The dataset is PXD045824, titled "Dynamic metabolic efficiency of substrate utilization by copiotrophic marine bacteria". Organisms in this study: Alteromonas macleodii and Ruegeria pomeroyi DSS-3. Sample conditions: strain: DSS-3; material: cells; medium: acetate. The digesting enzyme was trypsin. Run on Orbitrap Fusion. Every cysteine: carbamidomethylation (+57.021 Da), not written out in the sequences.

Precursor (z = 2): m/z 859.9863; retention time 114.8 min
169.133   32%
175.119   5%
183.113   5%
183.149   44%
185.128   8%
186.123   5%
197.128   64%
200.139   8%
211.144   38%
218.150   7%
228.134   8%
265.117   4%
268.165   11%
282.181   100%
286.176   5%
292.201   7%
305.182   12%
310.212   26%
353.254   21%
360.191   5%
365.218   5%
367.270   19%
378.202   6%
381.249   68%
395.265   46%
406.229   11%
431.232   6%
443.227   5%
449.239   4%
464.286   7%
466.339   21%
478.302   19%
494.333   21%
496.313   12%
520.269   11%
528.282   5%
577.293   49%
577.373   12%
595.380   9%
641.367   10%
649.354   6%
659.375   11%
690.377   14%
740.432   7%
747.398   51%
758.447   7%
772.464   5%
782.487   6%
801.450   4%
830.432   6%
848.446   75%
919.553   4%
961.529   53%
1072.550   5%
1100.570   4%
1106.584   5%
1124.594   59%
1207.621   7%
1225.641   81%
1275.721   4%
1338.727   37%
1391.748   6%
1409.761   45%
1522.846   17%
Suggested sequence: VPIALTYITGIGNTSAK
Assignment confidence: firm
Modifications: none
Precursor mass error: -2.0 ppm
Bonds covered: 14 of 16
Protein match: Small ribosomal subunit protein uS13 (rpsM, Q5LW34)
Protein positions: 15-31
Species: Ruegeria pomeroyi
What each peak is:
y2	218.150
y3	305.182
y4	406.229
y5	520.269
y6	577.293
y7	690.377
y8	747.398
y9	848.446
y10	961.529
y11	1124.594
y12	1225.641
y13	1338.727
y14	1409.761
y15	1522.846
b2	197.128
b3	310.212
b4	381.249
b5	494.333
b6	595.380
b7	758.447
y2-H2O	200.139
y9-H2O	830.432
y11-H2O	1106.584
y12-H2O	1207.621
y14-H2O	1391.748
y16-H2O 2+	801.450
b3-H2O	292.201
b6-H2O	577.373
b7-H2O	740.432
a2	169.133
a4	353.254
a5	466.339
internal PI-CO	183.149
internal IA	185.128
internal PI	211.144
internal GIG	228.134
internal TY	265.117
internal ALT-H2O	268.165
internal PIA	282.181
internal ALT	286.176
internal LTY-H2O	360.191
internal LTY	378.202
internal PIAL	395.265
internal ALTY	449.239
internal PIALT	496.313
internal PIALTY	659.375